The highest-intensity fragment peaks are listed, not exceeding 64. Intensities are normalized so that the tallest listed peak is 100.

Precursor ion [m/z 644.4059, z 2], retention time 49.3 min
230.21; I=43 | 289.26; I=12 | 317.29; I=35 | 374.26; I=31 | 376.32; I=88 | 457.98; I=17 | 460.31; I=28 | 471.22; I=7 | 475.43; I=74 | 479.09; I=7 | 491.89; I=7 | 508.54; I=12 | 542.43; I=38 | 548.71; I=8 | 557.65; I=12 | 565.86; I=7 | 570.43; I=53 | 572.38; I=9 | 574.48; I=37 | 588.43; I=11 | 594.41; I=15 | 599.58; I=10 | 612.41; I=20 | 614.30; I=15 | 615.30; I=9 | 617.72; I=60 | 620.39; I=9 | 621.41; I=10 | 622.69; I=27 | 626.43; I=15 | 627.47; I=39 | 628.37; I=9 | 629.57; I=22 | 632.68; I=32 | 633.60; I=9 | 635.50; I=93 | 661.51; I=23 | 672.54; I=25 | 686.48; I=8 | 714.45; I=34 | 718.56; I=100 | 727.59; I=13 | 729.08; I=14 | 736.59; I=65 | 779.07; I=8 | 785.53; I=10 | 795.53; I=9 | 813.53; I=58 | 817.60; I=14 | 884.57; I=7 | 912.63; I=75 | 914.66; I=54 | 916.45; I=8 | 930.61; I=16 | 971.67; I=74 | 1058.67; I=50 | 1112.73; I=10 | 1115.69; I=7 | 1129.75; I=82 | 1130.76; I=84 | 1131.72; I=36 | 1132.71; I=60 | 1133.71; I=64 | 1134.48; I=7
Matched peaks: 718.56 y5; 635.50 precursor-H2O 2+; 376.32 y1; 912.63 b8; 475.43 y2; 971.67 y8; 813.53 b7; 914.66 y7; 570.43 b4; 627.47 b5; 574.48 y3; 317.29 b1; 714.45 b6; 374.26 b2; 661.51 y4; 457.98 y7 2+; 817.60 y6; 289.26 a1; 785.53 a7; 628.37 b5 13C; 795.53 b7-H2O; 686.48 a6; 884.57 a8; 471.22 b3
Top hit: (+229.16)-SGPVGSVVK(+229.16)
P(correct): 0.99
Theoretical neutral mass: 1286.7964 Da | Error: +0.7 ppm | Matched intensity: 49% | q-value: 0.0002 | Protein match: Erbin (ERBIN, Q96RT1) | Protein's organism: Homo sapiens | Measured neutral mass: 1286.797 Da

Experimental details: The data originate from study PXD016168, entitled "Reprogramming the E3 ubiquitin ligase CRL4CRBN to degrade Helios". Derived from Homo sapiens. Recorded for this sample: run type: fraction series; strain: Jurkat; material: cells; health: T-cell acute lymphoblastic leukemia cell line; time: 4 hours; tmt channels: vehicle (DMSO) x3, ALV1 1 µM, ALV2 1 µM; fraction: 23. Digestion: trypsin. Fragmentation was carried out by CID, with Orbitrap Fusion Lumos as the instrument. Fragments were measured at unit resolution, so match them within 0.5 m/z.